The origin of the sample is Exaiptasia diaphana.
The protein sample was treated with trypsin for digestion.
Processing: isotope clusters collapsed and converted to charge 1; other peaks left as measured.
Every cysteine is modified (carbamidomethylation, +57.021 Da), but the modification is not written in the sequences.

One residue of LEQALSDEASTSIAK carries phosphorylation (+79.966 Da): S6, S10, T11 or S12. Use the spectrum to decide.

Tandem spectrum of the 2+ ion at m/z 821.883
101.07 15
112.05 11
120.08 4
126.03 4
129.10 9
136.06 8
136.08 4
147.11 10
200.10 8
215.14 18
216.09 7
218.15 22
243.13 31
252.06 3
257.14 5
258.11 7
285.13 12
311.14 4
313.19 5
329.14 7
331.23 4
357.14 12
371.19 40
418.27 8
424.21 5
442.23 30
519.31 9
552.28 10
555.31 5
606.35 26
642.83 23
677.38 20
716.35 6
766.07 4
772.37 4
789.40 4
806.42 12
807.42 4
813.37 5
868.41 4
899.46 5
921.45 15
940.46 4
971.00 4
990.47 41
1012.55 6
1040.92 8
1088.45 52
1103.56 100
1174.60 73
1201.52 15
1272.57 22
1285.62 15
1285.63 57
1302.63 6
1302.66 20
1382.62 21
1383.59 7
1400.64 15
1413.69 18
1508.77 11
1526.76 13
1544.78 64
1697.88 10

The fragment evidence, y6 at 606.35, y7 at 677.38 and y9 at 921.45, agrees with S6 but not with S10. The modification must be on S6, not on T11, to fit y6 at 606.35, y7 at 677.38 and y9 at 921.45. y6 at 606.35, y7 at 677.38 and y9 at 921.45 will fit S6 but will not fit S12. The site is S6, that is, LEQALS(ph)DEASTSIAK.

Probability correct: 0.99
Matched peaks:
- 147.11: y1
- 218.15: y2
- 331.23: y3
- 418.27: y4
- 519.31: y5
- 606.35: y6
- 677.38: y7
- 806.42: y8
- 921.45: y9
- 1088.45: y10
- 1272.57: y12
- 1400.64: y13
- 243.13: b2
- 371.19: b3
- 442.23: b4
- 555.31: b5
- 129.10: y1-18
- 789.40: y8-17
- 990.47: y10-98
- 1103.56: y11-98
- 552.28: y11-98(2+)
- 1174.60: y12-98
- 1302.66: y13-98
- 1382.62: y13-18
- 716.35: y14-98(2+)
- 424.21: b4-18
- 868.41: b8-98
- 215.14: a2
- 813.37: parent-17(2+)
- 200.10: QA internal
- 258.11: EQ internal
- 311.14: EQA-18 internal
- 313.19: QAL internal
- 329.14: EQA internal
- 101.07: Q immonium